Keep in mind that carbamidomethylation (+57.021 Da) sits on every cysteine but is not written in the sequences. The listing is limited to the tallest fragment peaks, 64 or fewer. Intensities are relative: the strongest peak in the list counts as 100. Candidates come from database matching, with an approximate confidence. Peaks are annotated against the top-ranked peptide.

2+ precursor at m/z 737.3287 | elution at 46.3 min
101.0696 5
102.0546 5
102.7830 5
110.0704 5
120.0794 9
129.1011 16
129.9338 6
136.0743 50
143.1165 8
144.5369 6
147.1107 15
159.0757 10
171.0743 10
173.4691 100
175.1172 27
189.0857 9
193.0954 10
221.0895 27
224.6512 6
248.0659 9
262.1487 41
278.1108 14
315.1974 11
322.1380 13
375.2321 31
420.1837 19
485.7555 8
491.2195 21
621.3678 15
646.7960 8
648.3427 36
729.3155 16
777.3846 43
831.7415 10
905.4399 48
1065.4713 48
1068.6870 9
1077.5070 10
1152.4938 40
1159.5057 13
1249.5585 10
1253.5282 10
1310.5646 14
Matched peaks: [(101.07, "imm Q"), (102.05, "imm E"), (136.07, "imm Y"), (159.08, "int(GT)"), (171.07, "int(TS-H2O)"), (175.12, "y1"), (189.09, "int(TS)"), (193.10, "a2"), (221.09, "b2"), (248.07, "int(SC)"), (262.15, "y2"), (322.14, "b3"), (375.23, "y3"), (648.34, "y5"), (777.38, "y6"), (905.44, "y7"), (1065.47, "y8"), (1152.49, "y9"), (1310.56, "y11")]
ID: YGTSCQECILSR
Certainty: 0.99
PTMs: only the fixed ones | Elemental formula: C59H96N18O22S2 | Error: +2.7 ppm | Bonds covered: 10 of 11 | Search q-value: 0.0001 | Organism: Labeo rohita

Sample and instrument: Organism(s): Labeo rohita. Recorded for this sample: material: intestine tissue; treatment: vehicle (PBS injection); time: 48 hours post infection. Digested with trypsin. Acquisition: HCD on Orbitrap Fusion.